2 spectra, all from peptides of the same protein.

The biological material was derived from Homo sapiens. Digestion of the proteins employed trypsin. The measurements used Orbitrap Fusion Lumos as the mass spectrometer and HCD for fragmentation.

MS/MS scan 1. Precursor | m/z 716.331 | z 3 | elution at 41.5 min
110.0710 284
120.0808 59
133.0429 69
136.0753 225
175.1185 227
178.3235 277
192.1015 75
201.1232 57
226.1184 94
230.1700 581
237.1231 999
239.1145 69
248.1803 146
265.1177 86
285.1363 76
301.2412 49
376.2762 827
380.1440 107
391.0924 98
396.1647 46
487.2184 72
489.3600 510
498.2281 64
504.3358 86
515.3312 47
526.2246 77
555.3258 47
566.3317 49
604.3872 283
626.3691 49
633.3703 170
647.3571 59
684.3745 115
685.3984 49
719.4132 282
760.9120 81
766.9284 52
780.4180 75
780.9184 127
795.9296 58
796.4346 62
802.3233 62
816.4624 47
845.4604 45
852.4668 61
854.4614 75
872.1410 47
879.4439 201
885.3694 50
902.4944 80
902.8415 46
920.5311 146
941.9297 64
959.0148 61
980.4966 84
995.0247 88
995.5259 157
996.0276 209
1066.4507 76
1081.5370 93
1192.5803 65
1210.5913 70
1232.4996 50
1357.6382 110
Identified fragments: [(376.28, "y1 +K[TMT6plex]"), (489.36, "y2 +I"), (604.39, "y3 +D"), (719.41, "y4 +D"), (879.44, "y5 +C[Carbamidomethyl]"), (980.50, "y6 +T"), (1081.54, "y7 +T"), (1210.59, "y8 +E"), (1357.64, "y9 +F"), (941.93, "y14²⁺"), (265.12, "b2 +TY"), (380.14, "b3 +D"), (1066.45, "b9"), (1192.58, "y8-H2O"), (237.12, "a2"), (239.11, "internal-TH"), (285.14, "internal-HF"), (391.09, "internal-C[Carbamidomethyl]DD"), (110.07, "immonium H"), (120.08, "immonium F"), (133.04, "immonium C(cam)"), (136.08, "immonium Y"), (230.17, "intact tag")]
Peptide candidates: {"TYDATTHFETTC[Carbamidomethyl]DDIK[TMT6plex]": "99%"}

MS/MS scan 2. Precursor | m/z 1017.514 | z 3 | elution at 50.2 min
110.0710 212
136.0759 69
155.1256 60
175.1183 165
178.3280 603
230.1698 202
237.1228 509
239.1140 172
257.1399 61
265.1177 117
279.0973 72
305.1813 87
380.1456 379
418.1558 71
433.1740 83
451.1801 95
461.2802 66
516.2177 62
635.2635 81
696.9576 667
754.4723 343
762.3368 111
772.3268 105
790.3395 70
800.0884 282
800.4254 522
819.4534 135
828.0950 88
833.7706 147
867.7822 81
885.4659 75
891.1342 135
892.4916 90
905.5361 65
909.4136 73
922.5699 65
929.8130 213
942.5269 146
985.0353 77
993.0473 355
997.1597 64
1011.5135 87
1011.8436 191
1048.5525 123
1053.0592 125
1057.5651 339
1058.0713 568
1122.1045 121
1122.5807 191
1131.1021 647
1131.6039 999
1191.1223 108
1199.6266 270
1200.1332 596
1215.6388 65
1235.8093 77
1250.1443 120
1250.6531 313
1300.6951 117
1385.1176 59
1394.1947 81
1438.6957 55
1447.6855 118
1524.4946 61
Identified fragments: [(175.12, "y1 +R"), (922.57, "y5"), (696.96, "y7²⁺ +IK[TMT6plex]"), (754.47, "y8²⁺ +D"), (942.53, "y11²⁺ +TC[Carbamidomethyl]D"), (993.05, "y12²⁺ +T"), (1057.57, "y13²⁺ +E"), (1131.10, "y14²⁺ +F"), (1199.63, "y15²⁺ +H"), (1250.14, "y16²⁺ +T"), (1300.70, "y17²⁺ +T"), (891.13, "y18³⁺ +A"), (265.12, "b2 +TY"), (380.15, "b3 +D"), (451.18, "b4 +A"), (790.34, "b7 +TTH"), (1438.70, "b20²⁺"), (905.54, "y5-NH3"), (1048.55, "y13-H2O²⁺"), (1122.10, "y14-H2O²⁺"), (1122.58, "y14-NH3²⁺"), (1191.12, "y15-NH3²⁺"), (433.17, "b4-H2O"), (635.26, "b6-H2O"), (772.33, "b7-H2O"), (237.12, "a2"), (762.34, "a7"), (1011.51, "p-H2O³⁺"), (1011.84, "p-NH3³⁺"), (239.11, "internal-TH"), (279.10, "internal-YD"), (110.07, "immonium H"), (136.08, "immonium Y"), (230.17, "intact tag"), (1058.07, "y13²⁺ iso1"), (1131.60, "y14²⁺ iso1"), (1200.13, "y15²⁺ iso1"), (1250.65, "y16²⁺ iso1")]
Peptide candidates: {"TYDATTHFETTC[Carbamidomethyl]DDIK[TMT6plex]NIYK[TMT6plex]R": "99%"}

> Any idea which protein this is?
Rab GDP dissociation inhibitor beta (GDI2, P50395).

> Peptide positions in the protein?
TYDATTHFETTCDDIK (403-418), TYDATTHFETTCDDIKNIYKR (403-423).

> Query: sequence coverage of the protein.
5% of the sequence (21 out of 445 residues).